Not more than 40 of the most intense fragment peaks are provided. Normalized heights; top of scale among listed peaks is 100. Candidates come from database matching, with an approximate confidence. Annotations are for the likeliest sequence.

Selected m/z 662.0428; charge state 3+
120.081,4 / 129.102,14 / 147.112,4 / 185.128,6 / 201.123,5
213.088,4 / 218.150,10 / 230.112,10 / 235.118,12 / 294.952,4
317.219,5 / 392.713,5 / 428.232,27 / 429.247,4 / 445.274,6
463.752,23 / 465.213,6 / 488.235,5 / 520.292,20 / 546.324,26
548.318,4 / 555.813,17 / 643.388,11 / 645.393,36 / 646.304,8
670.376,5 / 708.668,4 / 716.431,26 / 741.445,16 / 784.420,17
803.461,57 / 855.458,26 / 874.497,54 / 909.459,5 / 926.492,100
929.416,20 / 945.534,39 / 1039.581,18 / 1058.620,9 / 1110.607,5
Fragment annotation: [(147.11, "y1+"), (218.15, "y2+"), (317.22, "y3+"), (445.27, "y4+"), (546.32, "y5+"), (645.39, "y6+"), (716.43, "y7+"), (803.46, "y8+"), (874.50, "y9+"), (945.53, "y10+"), (1058.62, "y11+"), (670.38, "b6+"), (784.42, "b7+"), (392.71, "b7++"), (855.46, "b8+"), (428.23, "b8++"), (926.49, "b9+"), (463.75, "b9++"), (1039.58, "b10+"), (520.29, "b10++"), (1110.61, "b11+"), (555.81, "b11++"), (129.10, "y1-H2O+"), (201.12, "y2-NH3+"), (235.12, "b4-NH3++"), (909.46, "b9-NH3+"), (185.13, "int(IA)"), (230.11, "int(TQ)")]
Top candidate: KLEDIANAALAASAVTQVAK
Confidence in the match: very strong
Modifications: none
Molecular formula: C86H150N24O29
Calculated mass: 1983.1001 Da
Source protein: Sec1 family domain-containing protein 1 (SCFD1, Q8WVM8)
Location: 126-145
Taxon: Homo sapiens
Observed mass: 1983.107 Da

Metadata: The sample analysed here came from Homo sapiens. MS/MS fragmentation: HCD.